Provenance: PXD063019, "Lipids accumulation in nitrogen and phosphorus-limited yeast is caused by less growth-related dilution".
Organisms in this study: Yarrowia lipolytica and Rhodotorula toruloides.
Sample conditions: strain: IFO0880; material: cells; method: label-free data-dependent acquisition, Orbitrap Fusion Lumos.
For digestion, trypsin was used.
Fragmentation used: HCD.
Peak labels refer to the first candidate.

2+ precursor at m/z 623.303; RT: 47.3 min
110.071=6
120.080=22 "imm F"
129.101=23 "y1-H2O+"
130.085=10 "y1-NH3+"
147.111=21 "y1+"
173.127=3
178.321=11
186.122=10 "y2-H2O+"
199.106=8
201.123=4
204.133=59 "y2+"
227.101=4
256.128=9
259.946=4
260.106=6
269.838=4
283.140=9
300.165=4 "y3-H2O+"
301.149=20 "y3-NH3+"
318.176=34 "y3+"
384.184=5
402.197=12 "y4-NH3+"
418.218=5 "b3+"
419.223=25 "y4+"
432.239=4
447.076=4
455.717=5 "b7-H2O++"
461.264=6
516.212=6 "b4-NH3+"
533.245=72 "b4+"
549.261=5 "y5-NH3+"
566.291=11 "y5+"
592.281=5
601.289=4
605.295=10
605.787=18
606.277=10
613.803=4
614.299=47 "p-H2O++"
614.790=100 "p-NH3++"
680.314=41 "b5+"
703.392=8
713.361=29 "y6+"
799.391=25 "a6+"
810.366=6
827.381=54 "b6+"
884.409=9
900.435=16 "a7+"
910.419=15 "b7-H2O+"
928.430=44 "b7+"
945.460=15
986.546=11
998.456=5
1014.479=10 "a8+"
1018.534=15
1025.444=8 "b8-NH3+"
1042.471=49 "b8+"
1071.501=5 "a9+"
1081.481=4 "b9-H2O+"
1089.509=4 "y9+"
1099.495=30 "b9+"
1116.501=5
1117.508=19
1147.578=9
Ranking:
#1 RFNDFFTNGK, near certain, 99%
Modified residues: none
Explained intensity: 77%
Backbone bonds with an ion: 8 of 9
Precursor neutral mass: 1244.591 Da
Order taken from the database: F2-N3